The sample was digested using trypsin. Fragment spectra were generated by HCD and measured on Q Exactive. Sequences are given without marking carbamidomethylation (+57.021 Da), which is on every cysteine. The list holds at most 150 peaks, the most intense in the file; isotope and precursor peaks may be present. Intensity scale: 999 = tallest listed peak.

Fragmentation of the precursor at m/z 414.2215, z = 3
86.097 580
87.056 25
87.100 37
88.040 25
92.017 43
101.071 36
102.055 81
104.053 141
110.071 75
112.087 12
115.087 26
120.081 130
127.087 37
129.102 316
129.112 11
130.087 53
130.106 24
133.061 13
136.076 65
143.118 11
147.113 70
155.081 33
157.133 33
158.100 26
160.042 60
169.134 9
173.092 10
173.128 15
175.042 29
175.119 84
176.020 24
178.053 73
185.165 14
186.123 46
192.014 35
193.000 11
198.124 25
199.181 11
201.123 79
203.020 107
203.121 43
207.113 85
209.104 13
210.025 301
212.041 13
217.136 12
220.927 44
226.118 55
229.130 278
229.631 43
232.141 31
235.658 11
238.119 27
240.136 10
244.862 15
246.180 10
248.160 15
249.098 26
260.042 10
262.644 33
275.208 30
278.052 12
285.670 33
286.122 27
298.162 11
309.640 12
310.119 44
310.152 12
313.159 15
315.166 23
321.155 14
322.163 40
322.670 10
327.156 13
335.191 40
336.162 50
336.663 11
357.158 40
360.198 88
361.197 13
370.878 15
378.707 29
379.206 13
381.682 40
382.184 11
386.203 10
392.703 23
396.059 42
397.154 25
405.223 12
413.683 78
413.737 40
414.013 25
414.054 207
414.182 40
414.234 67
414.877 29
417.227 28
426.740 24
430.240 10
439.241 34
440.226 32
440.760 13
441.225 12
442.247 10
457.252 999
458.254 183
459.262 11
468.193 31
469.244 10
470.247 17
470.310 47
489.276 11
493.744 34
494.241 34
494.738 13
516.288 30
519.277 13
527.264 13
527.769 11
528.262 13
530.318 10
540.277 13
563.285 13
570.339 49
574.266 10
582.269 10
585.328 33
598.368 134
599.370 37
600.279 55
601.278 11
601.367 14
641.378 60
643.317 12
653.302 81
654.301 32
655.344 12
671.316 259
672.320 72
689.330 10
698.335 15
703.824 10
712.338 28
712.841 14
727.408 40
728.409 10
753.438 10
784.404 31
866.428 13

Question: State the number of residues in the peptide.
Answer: 12 residues.

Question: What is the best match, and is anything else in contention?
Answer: GKEPGMALPQGR (0.99)

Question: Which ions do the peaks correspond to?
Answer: 86.097 is imm L/I; 87.100 is imm L/I 13C; 101.071 is imm Q; 102.055 is imm E; 104.053 is imm M; 112.087 is imm R-NH3; 127.087 is PG-CO internal; 129.112 is imm R; 155.081 is PG internal; 175.119 is y1; 186.123 is b2; 226.118 is b5-H2O 2+; 229.130 is y4 2+; 229.631 is y4 2+ 13C; 232.141 is y2; 285.670 is y5 2+; 286.122 is PGM internal; 315.166 is b3; 327.156 is b7-H2O 2+; 336.162 is b7 2+; 336.663 is b7 2+ 13C; 357.158 is PGMA internal; 360.198 is y3; 361.197 is y3 13C; 392.703 is b8 2+; 439.241 is y4-H2O; 440.226 is y4-NH3; 441.225 is y4-NH3 13C; 457.252 is y4; 458.254 is y4 13C; 459.262 is y4 13C2; 469.244 is b5; 528.262 is y10 2+; 570.339 is y5; 582.269 is b6-H2O; 600.279 is b6; 601.278 is b6 13C; 641.378 is y6; 653.302 is b7-H2O; 654.301 is b7-H2O 13C; 671.316 is b7; 672.320 is b7 13C; 784.404 is b8